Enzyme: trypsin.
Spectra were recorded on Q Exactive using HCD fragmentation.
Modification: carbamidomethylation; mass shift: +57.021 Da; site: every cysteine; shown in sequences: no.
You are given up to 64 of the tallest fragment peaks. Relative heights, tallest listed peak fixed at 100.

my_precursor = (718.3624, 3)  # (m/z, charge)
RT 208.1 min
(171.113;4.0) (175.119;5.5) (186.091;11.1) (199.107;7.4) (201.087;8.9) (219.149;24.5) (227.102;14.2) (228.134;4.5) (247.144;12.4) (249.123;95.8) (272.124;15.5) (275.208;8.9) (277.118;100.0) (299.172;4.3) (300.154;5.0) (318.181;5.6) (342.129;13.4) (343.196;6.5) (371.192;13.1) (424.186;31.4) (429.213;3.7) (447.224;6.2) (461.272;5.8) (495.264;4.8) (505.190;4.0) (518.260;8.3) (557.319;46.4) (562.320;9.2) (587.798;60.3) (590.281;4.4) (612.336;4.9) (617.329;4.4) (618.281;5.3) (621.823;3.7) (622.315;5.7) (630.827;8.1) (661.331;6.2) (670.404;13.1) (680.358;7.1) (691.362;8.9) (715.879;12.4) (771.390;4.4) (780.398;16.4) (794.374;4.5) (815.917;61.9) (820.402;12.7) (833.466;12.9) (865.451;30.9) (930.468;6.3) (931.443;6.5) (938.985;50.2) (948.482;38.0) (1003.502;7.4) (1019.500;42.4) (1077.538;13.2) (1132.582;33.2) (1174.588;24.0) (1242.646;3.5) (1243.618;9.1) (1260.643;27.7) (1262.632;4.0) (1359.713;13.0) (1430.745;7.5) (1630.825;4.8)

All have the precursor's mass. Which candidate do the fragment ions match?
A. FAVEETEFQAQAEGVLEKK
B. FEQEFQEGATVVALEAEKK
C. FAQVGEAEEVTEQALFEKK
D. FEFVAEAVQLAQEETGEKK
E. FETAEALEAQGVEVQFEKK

D fits best. Number of matched b and y ions: 4 for A, 4 for B, 2 for C, 22 for D and 4 for E.

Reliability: very high
Annotated peaks: 171.113 [internal VA], 201.087 [internal AE], 219.149 [internal FV-CO], 228.134 [internal VQ], 247.144 [internal FV], 249.123 [a2], 272.124 [internal AEA], 275.208 [y2], 277.118 [b2], 299.172 [internal AVQ], 300.154 [internal VAE], 318.181 [internal FVA], 371.192 [internal VAEA], 424.186 [b3], 447.224 [internal EFVA], 461.272 [y4], 562.320 [y5], 621.823 [y11-H2O^2], 622.315 [y11-NH3^2], 630.827 [y11^2], 680.358 [y12^2], 691.362 [y6], 715.879 [y13^2], 771.390 [y14-H2O^2], 780.398 [y14^2], 794.374 [b7], 815.917 [y15^2], 820.402 [y7], 865.451 [y16^2], 931.443 [y8-NH3], 938.985 [y17^2], 1003.502 [y18^2], 1019.500 [y9], 1132.582 [y10], 1243.618 [y11-NH3], 1260.643 [y11], 1359.713 [y12], 1430.745 [y13], 1630.825 [y15]